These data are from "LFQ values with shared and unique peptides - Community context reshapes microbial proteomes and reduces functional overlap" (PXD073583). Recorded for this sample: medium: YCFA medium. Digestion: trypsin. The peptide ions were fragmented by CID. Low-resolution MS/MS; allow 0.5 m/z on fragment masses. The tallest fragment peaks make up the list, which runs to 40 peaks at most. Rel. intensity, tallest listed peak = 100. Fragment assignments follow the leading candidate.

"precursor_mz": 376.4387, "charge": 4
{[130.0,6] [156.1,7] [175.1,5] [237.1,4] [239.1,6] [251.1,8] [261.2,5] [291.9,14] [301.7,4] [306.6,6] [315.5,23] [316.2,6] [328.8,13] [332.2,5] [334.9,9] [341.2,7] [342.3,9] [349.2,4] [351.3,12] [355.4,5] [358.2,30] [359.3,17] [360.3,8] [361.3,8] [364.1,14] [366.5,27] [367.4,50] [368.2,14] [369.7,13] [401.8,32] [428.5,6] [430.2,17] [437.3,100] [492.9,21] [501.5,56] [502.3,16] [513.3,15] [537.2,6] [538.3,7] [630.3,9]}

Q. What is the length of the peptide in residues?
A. Residue count: 14.

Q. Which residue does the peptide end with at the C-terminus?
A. Lysine, i.e. K.

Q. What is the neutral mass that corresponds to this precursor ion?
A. 1501.726 Da = 4 × (m/z − 1.00728).

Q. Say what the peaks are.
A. 501.5 y4; 366.5 y6(2+); 401.8 y7(2+); 430.2 b4; 351.3 b7(2+); 355.4 y3-17; 342.3 b7-18(2+); 437.3 y8(2+) or b9(2+); 492.9 b10-18(2+) or y9-18(2+)

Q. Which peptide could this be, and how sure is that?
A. KADDAEAATEEKPK [secure, 99%]

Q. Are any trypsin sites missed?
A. No cut occurred after K1, so the count is 1.

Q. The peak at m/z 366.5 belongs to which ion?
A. The peak at m/z 366.5 comes from y6(2+), that is, the last 6 residues (TEEKPK), charge 2+.